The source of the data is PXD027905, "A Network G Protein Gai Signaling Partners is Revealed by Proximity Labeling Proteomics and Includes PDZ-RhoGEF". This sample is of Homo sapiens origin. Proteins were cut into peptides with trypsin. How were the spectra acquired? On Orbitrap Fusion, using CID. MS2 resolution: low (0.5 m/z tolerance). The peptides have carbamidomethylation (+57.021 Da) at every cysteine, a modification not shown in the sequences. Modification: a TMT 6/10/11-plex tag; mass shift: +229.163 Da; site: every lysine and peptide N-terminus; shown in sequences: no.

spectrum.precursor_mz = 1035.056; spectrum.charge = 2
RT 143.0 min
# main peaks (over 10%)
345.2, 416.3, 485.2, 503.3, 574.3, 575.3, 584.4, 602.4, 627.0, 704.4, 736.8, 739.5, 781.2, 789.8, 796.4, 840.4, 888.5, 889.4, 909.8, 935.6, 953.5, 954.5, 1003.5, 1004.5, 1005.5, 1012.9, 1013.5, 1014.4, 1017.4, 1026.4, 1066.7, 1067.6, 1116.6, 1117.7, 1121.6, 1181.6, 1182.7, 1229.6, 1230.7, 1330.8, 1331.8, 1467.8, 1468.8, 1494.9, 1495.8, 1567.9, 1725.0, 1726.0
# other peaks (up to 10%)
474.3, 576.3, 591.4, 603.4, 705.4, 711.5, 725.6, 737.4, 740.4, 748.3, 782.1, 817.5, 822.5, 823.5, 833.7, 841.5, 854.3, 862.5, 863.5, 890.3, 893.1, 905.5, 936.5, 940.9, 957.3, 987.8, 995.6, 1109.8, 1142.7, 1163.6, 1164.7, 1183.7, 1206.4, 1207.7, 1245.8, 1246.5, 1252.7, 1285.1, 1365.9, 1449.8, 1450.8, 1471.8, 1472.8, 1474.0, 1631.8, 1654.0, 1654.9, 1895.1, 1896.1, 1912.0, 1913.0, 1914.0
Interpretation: DASVHTLLDALETLGER
Assignment confidence: 0.99
PTMs: only the fixed ones | Chemical formula: C86[13C]4H150N23[15N]O31 | Calculated monoisotopic mass: 2068.1003 Da | Share of listed intensity explained: 70% | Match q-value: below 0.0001 | Protein: Tumor necrosis factor receptor superfamily member 10B (TNFRSF10B, O14763) | Location: 396-412 | Taxon: Homo sapiens | Precursor neutral mass: 2068.097 Da
Marked peaks:
474.3  y4
575.3  y5 +T
704.4  y6 +E
817.5  y7 +L
888.5  y8 +A
1003.5  y9 +D
1116.6  y10 +L
1229.6  y11 +L
1330.8  y12 +T
1467.8  y13 +H
1654.0  y15 +SV
1725.0  y16 +A
345.2  b1 +D
416.3  b2 +A
503.3  b3 +S
602.4  b4 +V
739.5  b5 +H
840.4  b6 +T
953.5  b7 +L
1066.7  b8 +L
1181.6  b9 +D
591.4  b9++
1252.7  b10 +A
627.0  b10++
1365.9  b11 +L
1494.9  b12 +E
1895.1  b16
1449.8  y13-H2O
1450.8  y13-NH3
485.2  b3-H2O
584.4  b4-H2O
822.5  b6-H2O
935.6  b7-H2O
1163.6  b9-H2O
574.3  a4
711.5  a5
1567.9  a13
1026.4  parent-H2O++
576.3  y5 iso1
603.4  b4 iso1
705.4  y6 iso1
740.4  b5 iso1
841.5  b6 iso1
889.4  y8 iso1
1004.5  y9 iso1
1117.7  y10 iso1
1164.7  b9-H2O iso1
1182.7  b9 iso1
1230.7  y11 iso1
1331.8  y12 iso1
1495.8  b12 iso1
1654.9  y15 iso1
1726.0  y16 iso1
1896.1  b16 iso1